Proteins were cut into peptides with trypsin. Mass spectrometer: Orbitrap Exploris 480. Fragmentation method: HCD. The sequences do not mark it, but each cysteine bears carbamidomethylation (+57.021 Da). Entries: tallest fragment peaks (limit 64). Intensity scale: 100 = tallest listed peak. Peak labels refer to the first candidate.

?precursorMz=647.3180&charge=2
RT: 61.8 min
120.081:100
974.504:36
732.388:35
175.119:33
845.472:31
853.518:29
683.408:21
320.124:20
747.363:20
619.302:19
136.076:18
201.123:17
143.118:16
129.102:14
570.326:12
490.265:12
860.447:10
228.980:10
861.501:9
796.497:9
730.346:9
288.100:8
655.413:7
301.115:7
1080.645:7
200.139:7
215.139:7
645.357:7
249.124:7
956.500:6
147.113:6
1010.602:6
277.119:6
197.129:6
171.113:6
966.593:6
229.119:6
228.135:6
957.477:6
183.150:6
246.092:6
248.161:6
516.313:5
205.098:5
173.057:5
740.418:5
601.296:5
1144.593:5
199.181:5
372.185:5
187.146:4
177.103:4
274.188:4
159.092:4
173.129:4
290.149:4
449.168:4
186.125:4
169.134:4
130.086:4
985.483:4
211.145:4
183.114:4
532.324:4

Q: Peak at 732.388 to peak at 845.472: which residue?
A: The observed gap, 113.084, agrees with the residue mass of leucine or isoleucine (L/I), 113.084.

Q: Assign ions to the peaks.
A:
- y1 +R, 175.119
- y2 +V, 274.188
- y4 +EL, 516.313
- y5 +E, 645.357
- y6 +S, 732.388
- y7 +L, 845.472
- b2 +DG, 173.057
- b3 +F, 320.124
- b4 +E, 449.168
- y8-H2O, 956.500
- LS-CO internal, 173.129
- GF-CO internal, 177.103
- LS-H2O internal, 183.114
- LS internal, 201.123
- GF internal, 205.098
- FE-CO internal, 249.124
- FE internal, 277.119
- immonium F, 120.081

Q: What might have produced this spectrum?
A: DGFELSEELVR
Match probability: 99%